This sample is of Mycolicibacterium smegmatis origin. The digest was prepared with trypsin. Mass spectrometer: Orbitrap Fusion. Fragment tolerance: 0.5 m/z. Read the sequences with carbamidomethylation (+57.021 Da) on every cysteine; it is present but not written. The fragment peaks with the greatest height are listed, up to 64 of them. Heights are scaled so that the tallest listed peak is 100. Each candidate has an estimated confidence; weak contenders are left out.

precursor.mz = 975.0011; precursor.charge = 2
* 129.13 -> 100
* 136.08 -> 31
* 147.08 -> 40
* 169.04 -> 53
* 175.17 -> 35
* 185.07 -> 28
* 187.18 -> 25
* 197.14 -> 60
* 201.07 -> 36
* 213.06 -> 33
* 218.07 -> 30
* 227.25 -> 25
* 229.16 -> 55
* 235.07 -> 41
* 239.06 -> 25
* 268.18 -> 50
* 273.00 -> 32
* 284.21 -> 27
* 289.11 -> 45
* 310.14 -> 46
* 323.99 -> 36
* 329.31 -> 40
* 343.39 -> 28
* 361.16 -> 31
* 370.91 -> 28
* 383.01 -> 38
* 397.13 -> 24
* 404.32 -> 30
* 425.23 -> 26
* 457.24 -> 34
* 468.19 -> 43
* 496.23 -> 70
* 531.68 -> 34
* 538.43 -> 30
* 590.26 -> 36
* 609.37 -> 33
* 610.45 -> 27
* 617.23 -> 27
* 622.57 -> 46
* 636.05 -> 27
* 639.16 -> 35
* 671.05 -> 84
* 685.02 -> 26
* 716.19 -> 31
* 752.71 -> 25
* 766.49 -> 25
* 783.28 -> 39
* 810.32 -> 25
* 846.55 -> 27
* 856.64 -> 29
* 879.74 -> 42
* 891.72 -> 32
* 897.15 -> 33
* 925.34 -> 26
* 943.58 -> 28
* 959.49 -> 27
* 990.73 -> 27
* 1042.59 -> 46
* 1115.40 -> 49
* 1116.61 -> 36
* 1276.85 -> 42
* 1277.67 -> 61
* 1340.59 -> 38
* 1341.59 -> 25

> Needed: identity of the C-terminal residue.
Lysine (K)

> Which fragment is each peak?
y1-H2O	129.13
y12++	671.05
b5	496.23
b2	229.16
y3	289.11
y1	147.08
y12	1340.59
a2	201.07
b6	609.37
y4	404.32
y2	218.07
y9	959.49
b11++	617.23
y12 iso1	1341.59
b4	397.13

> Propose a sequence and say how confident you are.
LDAPVIPHM[+15.9949]GWNVVDAAK
Confidence: 99%

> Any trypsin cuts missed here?
No.